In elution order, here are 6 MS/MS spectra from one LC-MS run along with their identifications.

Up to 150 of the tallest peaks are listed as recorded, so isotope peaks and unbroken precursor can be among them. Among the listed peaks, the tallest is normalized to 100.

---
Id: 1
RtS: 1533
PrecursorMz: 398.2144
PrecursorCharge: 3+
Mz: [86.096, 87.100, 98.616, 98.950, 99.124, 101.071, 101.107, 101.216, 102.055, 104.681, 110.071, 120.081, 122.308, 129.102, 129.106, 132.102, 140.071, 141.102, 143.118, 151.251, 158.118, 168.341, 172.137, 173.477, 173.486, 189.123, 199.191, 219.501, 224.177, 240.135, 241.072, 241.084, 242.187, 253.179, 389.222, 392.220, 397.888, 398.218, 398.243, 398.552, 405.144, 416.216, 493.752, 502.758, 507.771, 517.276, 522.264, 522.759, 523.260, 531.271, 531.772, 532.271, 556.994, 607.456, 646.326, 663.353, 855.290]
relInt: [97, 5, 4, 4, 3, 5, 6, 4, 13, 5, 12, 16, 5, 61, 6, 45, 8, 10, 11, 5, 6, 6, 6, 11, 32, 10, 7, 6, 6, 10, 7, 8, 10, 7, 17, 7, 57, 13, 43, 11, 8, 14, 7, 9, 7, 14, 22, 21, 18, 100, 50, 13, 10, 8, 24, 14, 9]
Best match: KLM[Oxidation]QEKETGL (near certain)
Cleavages seen: 6 of 9 | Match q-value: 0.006 | From protein: Mucosa-associated lymphoid tissue lymphoma translocation protein 1 (MALT1, Q9UDY8) | Protein's organism: Homo sapiens | Observed mass: 1191.621 Da | Residues whose order the peaks leave open: K1-L2, K6-T8
Labelled peaks: b9^2 (531.271); imm L/I (86.096); b9^2 isotope (531.772); y1 (132.102); b5 (646.326); b9-H2O^2 (522.264); b9-NH3^2 (522.759); b9-NH3^2 isotope (523.260); b3 (389.222); b4 (517.276); int(KETG) (416.216); b9^2 2nd isotope (532.271); imm E (102.055); b2 (242.187); y2 (189.123); b8^2 (502.758); int(M[Oxidation]QE) (405.144); b8-H2O^2 (493.752); b2-H2O (224.177); a1 (101.107); imm Q (101.071); imm L/I isotope (87.100)

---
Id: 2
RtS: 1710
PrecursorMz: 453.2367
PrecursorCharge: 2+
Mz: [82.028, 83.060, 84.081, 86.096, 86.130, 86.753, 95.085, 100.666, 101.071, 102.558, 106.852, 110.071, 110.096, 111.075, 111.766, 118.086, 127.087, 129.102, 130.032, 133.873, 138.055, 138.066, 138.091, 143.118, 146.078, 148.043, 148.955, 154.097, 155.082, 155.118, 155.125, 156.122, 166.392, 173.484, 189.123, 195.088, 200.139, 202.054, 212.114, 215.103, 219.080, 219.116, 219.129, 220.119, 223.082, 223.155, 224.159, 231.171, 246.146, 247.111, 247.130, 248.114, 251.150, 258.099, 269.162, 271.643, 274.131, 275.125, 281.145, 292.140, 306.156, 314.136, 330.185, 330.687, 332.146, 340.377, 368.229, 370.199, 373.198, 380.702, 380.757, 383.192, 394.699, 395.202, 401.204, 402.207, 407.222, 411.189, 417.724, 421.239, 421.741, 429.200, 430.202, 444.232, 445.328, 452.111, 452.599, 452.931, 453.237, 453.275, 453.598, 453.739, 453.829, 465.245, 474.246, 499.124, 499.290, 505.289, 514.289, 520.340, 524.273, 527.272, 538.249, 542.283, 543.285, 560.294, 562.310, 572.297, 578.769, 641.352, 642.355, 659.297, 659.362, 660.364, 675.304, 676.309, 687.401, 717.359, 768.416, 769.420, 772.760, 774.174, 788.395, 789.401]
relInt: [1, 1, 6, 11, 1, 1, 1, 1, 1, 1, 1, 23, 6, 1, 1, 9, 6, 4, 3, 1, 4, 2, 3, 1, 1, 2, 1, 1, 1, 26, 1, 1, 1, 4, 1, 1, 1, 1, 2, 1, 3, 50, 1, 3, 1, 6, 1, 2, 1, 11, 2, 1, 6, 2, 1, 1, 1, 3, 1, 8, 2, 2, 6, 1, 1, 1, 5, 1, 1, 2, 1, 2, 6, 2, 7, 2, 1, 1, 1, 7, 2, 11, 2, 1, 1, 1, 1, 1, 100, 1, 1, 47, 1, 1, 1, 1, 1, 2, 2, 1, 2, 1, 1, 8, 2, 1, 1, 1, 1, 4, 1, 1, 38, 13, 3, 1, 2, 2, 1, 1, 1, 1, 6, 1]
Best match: M[Oxidation]VPGHHIV (near certain)
Cleavages seen: 6 of 7 | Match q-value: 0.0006 | From protein: N-alpha-acetyltransferase 38, NatC auxiliary subunit (NAA38, Q9BRA0) | Protein's organism: Homo sapiens | Observed mass: 904.459 Da | Residues whose order the peaks leave open: M1-V2
Labelled peaks: precursor^2 (453.237); a2 (219.116); precursor^2 isotope (453.739); y6 (659.362); imm H (110.071); y6 isotope (660.364); imm L/I (86.096); int(PGHH) (429.200); b2 (247.111); y1 (118.086); int(PGHHI) (542.283); int(PGH) (292.140); precursor-CH4SO^2 (421.239); int(PG-CO) (127.087); int(HI) (251.150); int(HI-CO) (223.155); b7 (788.395); b7^2 (394.699); y6^2 (330.185); y3 (368.229); a2 isotope (220.119); b6 (675.304); int(HH) (275.125); int(HH-CO) (247.130); precursor-CH4SO^2 isotope (421.741); b7^2 isotope (395.202); int(PGHHI) isotope (543.285); int(PGHH) isotope (430.202); y4 (505.289); y2 (231.171); precursor-H2O^2 (444.232); b5 (538.249); int(GHH) (332.146); b6 isotope (676.309); y5 (562.310); b7 isotope (789.401); b2 isotope (248.114); imm H isotope (111.075); b5-CH4SO (474.246); int(PG) (155.082); int(HI-CO) isotope (224.159); int(GH) (195.088); y6^2 isotope (330.687)

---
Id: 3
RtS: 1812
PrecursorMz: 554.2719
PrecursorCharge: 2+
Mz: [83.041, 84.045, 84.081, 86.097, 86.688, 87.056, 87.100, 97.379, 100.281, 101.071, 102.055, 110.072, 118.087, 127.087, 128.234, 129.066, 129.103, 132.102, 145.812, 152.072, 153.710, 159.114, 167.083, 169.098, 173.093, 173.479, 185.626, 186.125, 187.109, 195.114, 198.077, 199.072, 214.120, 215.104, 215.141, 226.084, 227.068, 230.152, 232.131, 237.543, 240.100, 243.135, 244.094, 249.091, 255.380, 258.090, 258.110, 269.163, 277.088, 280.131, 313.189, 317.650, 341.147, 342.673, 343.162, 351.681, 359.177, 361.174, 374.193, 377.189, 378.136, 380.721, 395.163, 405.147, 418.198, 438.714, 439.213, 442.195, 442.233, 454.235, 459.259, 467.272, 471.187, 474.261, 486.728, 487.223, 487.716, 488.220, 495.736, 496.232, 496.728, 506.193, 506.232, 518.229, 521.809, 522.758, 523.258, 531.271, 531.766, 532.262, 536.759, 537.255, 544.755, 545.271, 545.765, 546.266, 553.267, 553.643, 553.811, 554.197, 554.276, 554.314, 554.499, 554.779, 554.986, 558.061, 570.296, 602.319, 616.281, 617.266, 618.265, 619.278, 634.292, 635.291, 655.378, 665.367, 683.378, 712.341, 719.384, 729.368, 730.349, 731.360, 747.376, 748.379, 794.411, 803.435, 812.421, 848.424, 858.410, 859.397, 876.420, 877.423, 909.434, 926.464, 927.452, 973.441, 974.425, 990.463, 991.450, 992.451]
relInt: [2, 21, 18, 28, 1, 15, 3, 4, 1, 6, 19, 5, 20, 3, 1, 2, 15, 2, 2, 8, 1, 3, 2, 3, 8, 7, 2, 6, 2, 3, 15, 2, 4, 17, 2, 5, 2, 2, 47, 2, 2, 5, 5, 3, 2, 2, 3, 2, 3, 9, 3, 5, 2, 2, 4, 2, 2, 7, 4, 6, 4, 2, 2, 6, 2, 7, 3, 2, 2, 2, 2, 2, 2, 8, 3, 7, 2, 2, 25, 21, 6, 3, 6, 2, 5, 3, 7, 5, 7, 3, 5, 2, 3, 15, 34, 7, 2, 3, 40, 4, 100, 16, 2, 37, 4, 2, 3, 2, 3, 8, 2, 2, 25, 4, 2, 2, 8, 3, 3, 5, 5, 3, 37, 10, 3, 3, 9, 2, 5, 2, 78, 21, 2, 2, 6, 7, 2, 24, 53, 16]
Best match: KTM[Oxidation]EQLENV (near certain)
Cleavages seen: 7 of 8 | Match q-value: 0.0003 | From protein: Exocyst complex component 6 (EXOC6, Q8TAG9) | Protein's organism: Homo sapiens | Observed mass: 1106.529 Da | Residues whose order the peaks leave open: K1-T2
Labelled peaks: precursor^2 (554.276); b7 (876.420); y2 (232.131); precursor^2 isotope (554.779); b6 (747.376); precursor-NH3^2 (545.765); imm L/I (86.097); b5 (634.292); b8^2 (495.736); b8 (990.463); b7 isotope (877.423); imm E-H2O (84.045); y1 (118.087); imm E (102.055); imm K-NH3 (84.081); y2-NH3 (215.104); precursor-H2O^2 (545.271); imm N (87.056); b6 isotope (748.379); b7-CH4SO (812.421); b5-NH3 (617.266); y4 (474.261); b6-CH4SO (683.378); b7^2 (438.714); y3 (361.174); precursor-NH3^2 isotope (546.266); b8-NH3^2 (487.223); b8-NH3 (973.441); int(M[Oxidation]EQ) (405.147); b4 (506.232); b3 (377.189); imm Q (101.071); int(EN-H2O) (226.084); int(EN) (244.094); b7-H2O (858.410); b6-H2O (729.368); b5^2 (317.650); b6-NH3 (730.349); int(LE) (243.135); y3-H2O (343.162); int(TM[Oxidation]E) (378.136); b6^2 (374.193); b5 isotope (635.291); y2-H2O (214.120); int(TM[Oxidation]EQ) (506.193); int(M[Oxidation]E) (277.088); a6 (719.384); int(TM[Oxidation]) (249.091); int(EQ) (258.110); b5-H2O (616.281); imm L/I isotope (87.100); b8-H2O^2 (486.728); b3-CH4SO (313.189); b7^2 isotope (439.213); b5-CH4SO (570.296); b4-H2O (488.220); b8-CH4SO (926.464); b5-NH3 isotope (618.265); int(EQ-H2O) (240.100); int(LE-CO) (215.141); int(M[Oxidation]EQL) (518.229); b4-CH4SO (442.233); y5 (602.319); b3-H2O (359.177); a7 (848.424); b2 (230.152); b7-NH3 (859.397)

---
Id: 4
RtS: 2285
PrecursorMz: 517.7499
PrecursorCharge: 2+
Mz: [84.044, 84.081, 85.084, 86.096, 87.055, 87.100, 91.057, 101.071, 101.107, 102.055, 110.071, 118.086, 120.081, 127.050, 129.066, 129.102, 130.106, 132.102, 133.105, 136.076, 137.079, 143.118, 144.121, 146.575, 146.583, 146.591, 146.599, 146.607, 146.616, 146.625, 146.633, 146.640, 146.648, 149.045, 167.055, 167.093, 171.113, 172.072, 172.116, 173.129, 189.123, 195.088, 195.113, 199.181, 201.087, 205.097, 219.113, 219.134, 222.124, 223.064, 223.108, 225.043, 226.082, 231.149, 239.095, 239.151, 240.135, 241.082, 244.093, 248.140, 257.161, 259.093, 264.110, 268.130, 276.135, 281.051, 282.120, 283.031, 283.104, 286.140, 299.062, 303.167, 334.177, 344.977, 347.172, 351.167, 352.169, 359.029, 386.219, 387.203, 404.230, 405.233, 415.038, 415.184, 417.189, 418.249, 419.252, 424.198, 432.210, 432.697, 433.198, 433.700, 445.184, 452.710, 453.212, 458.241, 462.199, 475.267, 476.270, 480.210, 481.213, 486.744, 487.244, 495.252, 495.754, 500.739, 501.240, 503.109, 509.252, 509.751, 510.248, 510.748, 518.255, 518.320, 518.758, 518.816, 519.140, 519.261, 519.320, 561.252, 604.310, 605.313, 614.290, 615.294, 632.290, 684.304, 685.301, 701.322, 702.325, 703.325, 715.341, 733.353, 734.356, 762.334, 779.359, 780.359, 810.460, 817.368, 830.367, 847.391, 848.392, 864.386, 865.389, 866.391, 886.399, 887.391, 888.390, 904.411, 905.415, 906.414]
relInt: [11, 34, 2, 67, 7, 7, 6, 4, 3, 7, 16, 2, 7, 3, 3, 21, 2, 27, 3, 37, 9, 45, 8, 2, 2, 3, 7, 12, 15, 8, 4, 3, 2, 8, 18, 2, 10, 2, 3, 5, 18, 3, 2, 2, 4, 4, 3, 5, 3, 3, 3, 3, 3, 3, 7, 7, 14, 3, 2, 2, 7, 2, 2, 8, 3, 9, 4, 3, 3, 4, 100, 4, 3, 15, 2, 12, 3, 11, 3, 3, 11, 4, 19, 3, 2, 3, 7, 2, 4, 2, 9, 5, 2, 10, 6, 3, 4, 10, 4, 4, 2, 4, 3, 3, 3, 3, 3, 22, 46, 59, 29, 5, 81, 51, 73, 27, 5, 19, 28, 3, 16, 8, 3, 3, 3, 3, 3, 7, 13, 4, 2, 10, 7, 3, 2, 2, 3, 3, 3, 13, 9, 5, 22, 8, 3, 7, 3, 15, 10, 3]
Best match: GLYSGHSNSL (very likely)
Cleavages seen: 6 of 9 | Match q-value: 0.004 | From protein: Cell adhesion molecule-related/down-regulated by oncogenes (CDON, Q4KMG0) | Protein's organism: Homo sapiens | Observed mass: 1033.485 Da | Residues whose order the peaks leave open: G1-L2, G5-S7
Labelled peaks: imm L/I (86.096); a2 (143.118); imm Y (136.076); y1 (132.102); imm H (110.071); b7 (702.325); y7^2 (351.167); b2 (171.113); imm Y isotope (137.079); a2 isotope (144.121); y7 (701.322); imm L/I isotope (87.100); imm N (87.055); y2 (219.134); y8 (864.386); b7 isotope (703.325); int(SGH) (282.120); b3 (334.177); y6 (614.290); y1 isotope (133.105); b2 isotope (172.116); int(SGH-H2O) (264.110); y8^2 (432.697); int(YSGH) (445.184)
Probably mixed in: KQFAEENGL (2+, m/z 518.26): y2 (189.123); b2 (257.161); y3 (303.167); b3 (404.230); y4 (432.210); b4 (475.267); y5 (561.252); b5 (604.310); y6 (632.290); b6 (733.353); y7 (779.359); b7 (847.391); b8 (904.411)

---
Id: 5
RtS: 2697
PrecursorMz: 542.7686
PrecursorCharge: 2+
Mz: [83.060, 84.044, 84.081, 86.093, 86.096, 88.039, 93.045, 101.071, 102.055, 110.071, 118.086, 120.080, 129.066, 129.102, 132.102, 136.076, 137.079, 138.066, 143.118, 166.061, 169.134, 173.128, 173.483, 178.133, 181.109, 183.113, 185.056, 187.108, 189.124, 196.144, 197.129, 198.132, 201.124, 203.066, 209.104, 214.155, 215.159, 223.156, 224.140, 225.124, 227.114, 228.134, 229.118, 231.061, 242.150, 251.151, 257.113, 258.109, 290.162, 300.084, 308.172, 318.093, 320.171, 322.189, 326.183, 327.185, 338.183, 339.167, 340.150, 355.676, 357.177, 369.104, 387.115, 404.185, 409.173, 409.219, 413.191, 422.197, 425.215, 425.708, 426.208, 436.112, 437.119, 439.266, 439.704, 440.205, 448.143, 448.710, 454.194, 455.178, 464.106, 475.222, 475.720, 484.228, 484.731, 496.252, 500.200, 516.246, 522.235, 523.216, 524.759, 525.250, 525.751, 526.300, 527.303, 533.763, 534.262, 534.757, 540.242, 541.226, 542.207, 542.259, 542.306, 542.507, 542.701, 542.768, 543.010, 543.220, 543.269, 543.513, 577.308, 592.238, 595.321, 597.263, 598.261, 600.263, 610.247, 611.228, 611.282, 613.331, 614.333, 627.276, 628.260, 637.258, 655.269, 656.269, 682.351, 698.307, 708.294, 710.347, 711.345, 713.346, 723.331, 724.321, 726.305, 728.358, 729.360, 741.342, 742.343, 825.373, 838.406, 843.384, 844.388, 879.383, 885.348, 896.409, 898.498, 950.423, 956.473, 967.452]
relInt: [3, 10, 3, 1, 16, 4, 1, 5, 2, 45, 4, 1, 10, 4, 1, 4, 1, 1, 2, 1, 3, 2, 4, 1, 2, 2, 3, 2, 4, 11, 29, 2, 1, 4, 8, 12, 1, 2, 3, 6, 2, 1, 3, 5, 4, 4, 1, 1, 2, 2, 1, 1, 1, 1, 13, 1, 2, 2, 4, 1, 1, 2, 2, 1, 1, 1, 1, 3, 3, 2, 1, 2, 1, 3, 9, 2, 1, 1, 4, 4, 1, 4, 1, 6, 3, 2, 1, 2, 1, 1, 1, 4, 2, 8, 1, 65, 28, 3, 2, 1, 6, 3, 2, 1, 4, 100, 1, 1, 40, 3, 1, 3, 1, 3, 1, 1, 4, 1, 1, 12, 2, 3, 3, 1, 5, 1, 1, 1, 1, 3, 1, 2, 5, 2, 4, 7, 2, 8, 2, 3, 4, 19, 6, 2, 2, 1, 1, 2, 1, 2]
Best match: QIDDSSLHAV (near certain)
Cleavages seen: 9 of 9 | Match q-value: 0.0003 | From protein: RNA-binding protein 26 (RBM26, Q5T8P6) | Protein's organism: Homo sapiens | Observed mass: 1083.523 Da | Residues whose order the peaks leave open: none
Labelled peaks: precursor^2 (542.768); precursor-H2O^2 (533.763); imm H (110.071); precursor^2 isotope (543.269); precursor-H2O^2 isotope (534.262); y8 (843.384); imm L/I (86.096); y3 (326.183); a2 (214.155); y6 (613.331); imm Q-NH3 (84.044); b8-H2O^2 (439.704); int(HA) (209.104); b7-H2O (741.342); y5 (526.300); y7 (728.358); b2-NH3 (225.124); y8 isotope (844.388); b9^2 (484.228); a1 (101.071); int(DD) (231.061); b3-NH3 (340.150); y1 (118.086); y2 (189.124); b9-H2O^2 (475.222); b4-NH3 (455.178); imm D (88.039); b4-H2O (454.194); b2 (242.150); int(DS) (203.066); int(LH) (251.151); y4 (439.266); int(ID) (229.118); b6-H2O (628.260); y8-H2O (825.373); b2-H2O (224.140); b9^2 isotope (484.731); int(DS-H2O) (185.056); int(SSLH) (425.215); y7-H2O (710.347); y8^2 (422.197); y6 isotope (614.333); int(SLH) (338.183); int(LH-CO) (223.156); int(DDS-H2O) (300.084); int(HA-CO) (181.109); b8-H2O^2 isotope (440.205); b3-H2O (339.167); b9-NH3 (950.423); b8-NH3 (879.383); b9 (967.452); b7-H2O isotope (742.343); int(SL-H2O) (183.113); y7 isotope (729.360); int(SL-CO) (173.128); y9 (956.473); b9-H2O^2 isotope (475.720); int(DDS) (318.093); y3 isotope (327.185); y8-H2O^2 (413.191); y3-H2O (308.172); int(SLHA) (409.219); y7-H2O isotope (711.345); a2 isotope (215.159); y6-H2O (595.321); int(SLH-H2O) (320.171); int(LHA) (322.189); b8 (896.409); b8^2 (448.710); y7-H2O^2 (355.676); int(SL) (201.124); b3 (357.177); y5 isotope (527.303)

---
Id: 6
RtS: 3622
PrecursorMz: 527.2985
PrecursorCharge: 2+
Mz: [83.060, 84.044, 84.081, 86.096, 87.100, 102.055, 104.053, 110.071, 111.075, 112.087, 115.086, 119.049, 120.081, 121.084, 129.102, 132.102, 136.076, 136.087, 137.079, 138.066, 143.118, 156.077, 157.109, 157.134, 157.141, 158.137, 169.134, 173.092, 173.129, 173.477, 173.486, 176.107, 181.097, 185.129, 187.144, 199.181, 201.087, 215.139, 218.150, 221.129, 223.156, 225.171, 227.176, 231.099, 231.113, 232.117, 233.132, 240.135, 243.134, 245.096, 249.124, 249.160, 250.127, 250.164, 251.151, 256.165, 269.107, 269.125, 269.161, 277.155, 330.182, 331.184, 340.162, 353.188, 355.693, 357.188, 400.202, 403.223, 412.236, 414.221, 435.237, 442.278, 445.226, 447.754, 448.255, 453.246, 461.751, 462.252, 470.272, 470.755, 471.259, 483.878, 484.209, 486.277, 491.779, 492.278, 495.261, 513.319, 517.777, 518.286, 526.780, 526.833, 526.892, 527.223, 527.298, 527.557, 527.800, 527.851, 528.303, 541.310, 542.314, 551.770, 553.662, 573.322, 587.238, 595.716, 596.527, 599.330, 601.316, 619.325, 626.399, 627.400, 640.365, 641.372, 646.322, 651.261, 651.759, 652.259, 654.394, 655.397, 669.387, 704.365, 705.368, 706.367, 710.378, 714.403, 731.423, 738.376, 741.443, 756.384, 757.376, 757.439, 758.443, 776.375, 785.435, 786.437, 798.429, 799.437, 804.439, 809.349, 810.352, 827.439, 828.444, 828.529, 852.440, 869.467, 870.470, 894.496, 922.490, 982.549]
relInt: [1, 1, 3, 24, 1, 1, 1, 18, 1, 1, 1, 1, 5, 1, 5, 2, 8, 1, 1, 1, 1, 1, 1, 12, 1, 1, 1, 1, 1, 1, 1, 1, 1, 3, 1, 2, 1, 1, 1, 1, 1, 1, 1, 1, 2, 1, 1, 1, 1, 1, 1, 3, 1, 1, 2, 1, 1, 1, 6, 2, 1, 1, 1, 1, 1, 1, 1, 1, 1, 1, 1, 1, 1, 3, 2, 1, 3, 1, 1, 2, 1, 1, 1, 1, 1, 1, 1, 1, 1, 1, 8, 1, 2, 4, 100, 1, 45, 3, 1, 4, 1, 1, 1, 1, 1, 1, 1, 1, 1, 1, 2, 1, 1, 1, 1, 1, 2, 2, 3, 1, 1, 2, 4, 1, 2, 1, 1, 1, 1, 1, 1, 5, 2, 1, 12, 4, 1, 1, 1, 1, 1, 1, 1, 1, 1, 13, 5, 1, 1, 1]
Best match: AIAERLMHL (near certain)
Cleavages seen: 8 of 8 | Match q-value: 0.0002 | From protein: NudC domain-containing protein 1 (NUDCD1, Q96RS6) | Protein's organism: Homo sapiens | Observed mass: 1052.582 Da | Residues whose order the peaks leave open: none
Labelled peaks: precursor^2 (527.298); precursor^2 isotope (527.800); imm L/I (86.096); imm H (110.071); y7 (869.467); b7 (785.435); a2 (157.134); y2 (269.161); a7 (757.439); y7 isotope (870.470); b5 (541.310); b7 isotope (786.437); b2 (185.129); b8^2 (461.751); b6 (654.394); a6 (626.399); y1 (132.102); a7 isotope (758.443); y2-H2O (251.151); y6 (798.429); int(AE) (201.087); imm E-H2O (84.044); precursor^2 2nd isotope (528.303); b8 (922.490); y5 (669.387); int(AER) (357.188); imm E (102.055); b8^2 isotope (462.252); imm L/I isotope (87.100); y7^2 (435.237); y7-NH3 (852.440); y8^2 (491.779); imm M (104.053); int(MH) (269.107); b5 isotope (542.314); int(IAER) (470.272); a2 isotope (158.137); imm R-NH3 (112.087); y6 isotope (799.437); int(AE-CO) (173.092); imm H isotope (111.075); a5 (513.319); y8^2 isotope (492.278); y3 (400.202); y8 (982.549); b3 (256.165); a8 (894.496); b6 isotope (655.397); a6 isotope (627.400)

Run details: The sample was taken from Homo sapiens. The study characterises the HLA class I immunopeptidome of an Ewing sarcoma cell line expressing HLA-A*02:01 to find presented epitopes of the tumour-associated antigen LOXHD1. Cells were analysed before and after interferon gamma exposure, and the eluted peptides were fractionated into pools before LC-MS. The sample: run type: fraction series; strain: SK-N-MC expressing HLA-A*02:01; material: cells; health: Ewing sarcoma; treatment: interferon gamma; dose: 100 IU/mL; time: 24 h; extract: HLA class I peptides (bb7.2 immunoprecipitation); fraction: 4. A protease was not used on the sample before the peptides were measured. The instrument was Orbitrap Fusion, and the fragmentation method was HCD.